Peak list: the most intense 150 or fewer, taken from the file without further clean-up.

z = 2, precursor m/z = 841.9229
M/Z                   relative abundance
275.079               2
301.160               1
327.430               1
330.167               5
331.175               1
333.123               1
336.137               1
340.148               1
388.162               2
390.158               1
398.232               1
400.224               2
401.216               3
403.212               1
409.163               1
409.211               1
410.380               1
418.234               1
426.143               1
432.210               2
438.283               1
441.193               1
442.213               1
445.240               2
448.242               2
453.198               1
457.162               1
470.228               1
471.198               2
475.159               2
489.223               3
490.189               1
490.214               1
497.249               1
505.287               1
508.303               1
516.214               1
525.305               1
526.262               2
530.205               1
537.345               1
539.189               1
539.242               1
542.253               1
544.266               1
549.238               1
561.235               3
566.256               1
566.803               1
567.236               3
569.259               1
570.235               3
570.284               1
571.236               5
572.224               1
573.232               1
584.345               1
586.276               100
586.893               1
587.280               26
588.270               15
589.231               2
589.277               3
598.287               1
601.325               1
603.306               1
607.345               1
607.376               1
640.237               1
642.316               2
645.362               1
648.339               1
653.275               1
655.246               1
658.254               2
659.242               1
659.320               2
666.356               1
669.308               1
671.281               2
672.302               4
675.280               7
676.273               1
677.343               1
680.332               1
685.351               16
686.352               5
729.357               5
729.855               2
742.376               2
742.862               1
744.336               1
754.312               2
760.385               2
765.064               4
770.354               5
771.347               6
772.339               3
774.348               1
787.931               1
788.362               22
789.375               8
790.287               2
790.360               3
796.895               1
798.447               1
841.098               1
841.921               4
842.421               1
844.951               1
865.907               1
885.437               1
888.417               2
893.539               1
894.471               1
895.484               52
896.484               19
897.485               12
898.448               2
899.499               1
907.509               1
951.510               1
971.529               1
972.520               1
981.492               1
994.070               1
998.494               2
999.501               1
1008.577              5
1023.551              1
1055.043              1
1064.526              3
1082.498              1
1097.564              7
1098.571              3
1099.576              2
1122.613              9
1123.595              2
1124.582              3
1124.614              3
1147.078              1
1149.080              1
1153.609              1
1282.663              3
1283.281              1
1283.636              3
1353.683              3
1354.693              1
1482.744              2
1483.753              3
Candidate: TVEAC(cam)NLPIVPGPC(cam)R
Match confidence: 0.99
Modified residues: carbamidomethylation on C5 and carbamidomethylation on C14
Calculated monoisotopic mass: 1681.8280 Da
Matched intensity: 64%
Bond coverage: 11 of 14
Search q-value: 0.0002
Protein's organism: Ovis aries
Order not shown by the fragments: T1-V2, P13-R15
Peak identities: y5 (586.276), y8 (895.484), y5 13C (587.280), b7 (788.362), y8 13C (896.484), y6 (685.351), y8 13C2 (897.485), y10 (1122.613), b6 (675.280), b10 (1097.564), b7-NH3 (771.347), b7-H2O (770.354), y9 (1008.577), y6 13C (686.352), b3 (330.167), precursor²⁺ (841.921), y11 (1282.663), b10 13C (1098.571), b5 (561.235), y4 (489.223), y12 (1353.683), y13 13C (1483.753), b6-NH3 (658.254), y3 (432.210), int. EAC(cam)N (475.159), b10 13C2 (1099.576), y8²⁺ (448.242), b9 (998.494), y13 (1482.744), precursor²⁺ 13C (842.421), y12²⁺ (677.343), y5-NH3 (569.259), b9 13C (999.501), b9-NH3 (981.492), y7 (798.447), y12 13C (1354.693)

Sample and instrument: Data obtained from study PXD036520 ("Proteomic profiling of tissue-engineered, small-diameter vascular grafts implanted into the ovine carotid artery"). Species: Ovis aries. Proteomic profiling of biodegradable small-diameter tissue-engineered vascular grafts explanted from the sheep carotid artery after long-term implantation, to find molecular signatures of graft remodelling or failure. Grafts are compared with intact contralateral carotid arteries from the same animals. Enzymatic digestion was performed using trypsin. Analysis was carried out on timsTOF Pro.